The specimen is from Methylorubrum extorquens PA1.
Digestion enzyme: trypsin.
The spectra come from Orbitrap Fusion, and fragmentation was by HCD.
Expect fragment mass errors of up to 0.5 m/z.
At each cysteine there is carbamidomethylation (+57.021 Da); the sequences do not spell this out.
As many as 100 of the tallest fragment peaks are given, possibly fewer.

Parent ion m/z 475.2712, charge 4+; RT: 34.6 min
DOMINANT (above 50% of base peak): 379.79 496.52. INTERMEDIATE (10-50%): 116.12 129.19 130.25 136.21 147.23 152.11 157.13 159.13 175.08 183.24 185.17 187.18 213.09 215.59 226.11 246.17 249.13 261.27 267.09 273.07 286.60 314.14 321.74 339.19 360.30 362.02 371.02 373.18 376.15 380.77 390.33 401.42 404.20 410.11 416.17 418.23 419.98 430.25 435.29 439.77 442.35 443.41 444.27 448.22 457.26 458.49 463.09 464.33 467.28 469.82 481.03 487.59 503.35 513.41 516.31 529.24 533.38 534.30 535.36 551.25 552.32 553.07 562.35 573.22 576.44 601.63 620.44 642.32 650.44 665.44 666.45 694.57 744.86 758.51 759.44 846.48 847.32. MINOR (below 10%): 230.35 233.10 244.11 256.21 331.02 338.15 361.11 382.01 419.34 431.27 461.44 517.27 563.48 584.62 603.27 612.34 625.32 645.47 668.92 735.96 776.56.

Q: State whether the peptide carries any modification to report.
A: No, none to report.

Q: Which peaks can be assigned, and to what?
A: 175.08 -> y(1) +R, 430.25 -> y(3) +VR, 642.32 -> y(5) +PD, 553.07 -> y(9) 2+, 601.63 -> y(10) 2+ +P, 694.57 -> y(12) 2+ +AD, 256.21 -> a(3) or b(5) 2+, 439.77 -> y(11) 3+ or y(7) 2+, 496.52 -> y(8) 2+ or y(13) 3+

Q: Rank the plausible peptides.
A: APDKVADPIIVHPDVRR
Conf.: 0.99